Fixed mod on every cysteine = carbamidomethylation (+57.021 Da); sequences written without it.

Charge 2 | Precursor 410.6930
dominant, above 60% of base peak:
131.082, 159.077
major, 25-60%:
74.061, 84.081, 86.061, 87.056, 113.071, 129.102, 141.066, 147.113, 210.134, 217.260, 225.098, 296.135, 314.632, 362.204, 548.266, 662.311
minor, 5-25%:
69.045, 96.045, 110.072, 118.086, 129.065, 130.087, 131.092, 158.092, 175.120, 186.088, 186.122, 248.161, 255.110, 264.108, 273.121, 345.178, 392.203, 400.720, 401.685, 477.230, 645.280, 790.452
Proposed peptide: GTNADNTK [high]
Mods: none | Elemental formula: C31H53N11O15 | Calculated monoisotopic mass: 819.3723 Da | Mass error: -1.0 ppm | Backbone bonds with an ion: 6 of 7 | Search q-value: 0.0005 | Protein's organism: Mus musculus | Observed mass: 819.371 Da | Order not shown by the fragments: G1-T2
Fragment ions: 74.061 is immonium T | 84.081 is immonium K-NH3 | 87.056 is immonium N | 129.102 is y1-H2O | 130.087 is y1-NH3 | 131.082 is a2 | 141.066 is b2-H2O | 147.113 is y1 | 158.092 is int NA-CO | 159.077 is b2 | 186.088 is int NA | 248.161 is y2 | 255.110 is b3-H2O | 273.121 is b3 | 345.178 is y3-NH3 | 362.204 is y3 | 401.685 is parent-H2O++ | 477.230 is y4 | 548.266 is y5 | 645.280 is y6-NH3 | 662.311 is y6

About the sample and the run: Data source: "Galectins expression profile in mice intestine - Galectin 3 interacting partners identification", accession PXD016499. Derived from Mus musculus. Conditions of this sample: strain: C57BL/6; material: jejunum enterocytes. The protease used was trypsin. Fragmentation = HCD.